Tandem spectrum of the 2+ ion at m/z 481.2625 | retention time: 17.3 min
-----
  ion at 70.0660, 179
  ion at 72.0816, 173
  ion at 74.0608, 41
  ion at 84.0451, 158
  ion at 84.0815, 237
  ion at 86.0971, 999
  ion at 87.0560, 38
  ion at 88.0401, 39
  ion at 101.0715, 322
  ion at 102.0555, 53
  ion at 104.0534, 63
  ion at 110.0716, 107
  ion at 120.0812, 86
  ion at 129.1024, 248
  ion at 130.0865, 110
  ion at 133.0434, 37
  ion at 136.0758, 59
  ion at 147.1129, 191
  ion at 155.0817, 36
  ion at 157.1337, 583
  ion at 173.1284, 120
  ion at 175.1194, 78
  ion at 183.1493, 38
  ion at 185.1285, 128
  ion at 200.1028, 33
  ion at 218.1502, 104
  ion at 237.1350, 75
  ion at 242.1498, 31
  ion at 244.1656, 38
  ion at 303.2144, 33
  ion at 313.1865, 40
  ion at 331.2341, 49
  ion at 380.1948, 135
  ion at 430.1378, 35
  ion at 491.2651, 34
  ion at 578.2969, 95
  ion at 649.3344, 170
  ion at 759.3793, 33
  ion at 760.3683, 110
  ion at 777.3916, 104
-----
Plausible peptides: {"ALQASC[Carbamidomethyl]LAK": "confident, 99%"}
Elemental formula: C40H72N12O13S
Theoretical neutral mass: 960.5063 Da
Share of listed intensity explained: 75%
Cleavages seen: 7 of 8
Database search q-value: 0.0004
Precursor neutral mass: 960.510 Da
Annotation:
84.0451	imm(Q-NH3)
84.0815	imm(K-NH3)
86.0971	imm(L/I)
101.0715	imm(Q)
129.1024	y1-H2O+
130.0865	y1-NH3+
133.0434	imm(C(cam))
147.1129	y1+
157.1337	a2+
185.1285	b2+
200.1028	internal QA
218.1502	y2+
242.1498	internal LQ
313.1865	b3+
331.2341	y3+
380.1948	y7-H2O++
491.2651	y4+
578.2969	y5+
649.3344	y6+
759.3793	y7-H2O+
760.3683	y7-NH3+
777.3916	y7+

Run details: The enzyme used for digestion was trypsin. Precursor fragmentation: HCD.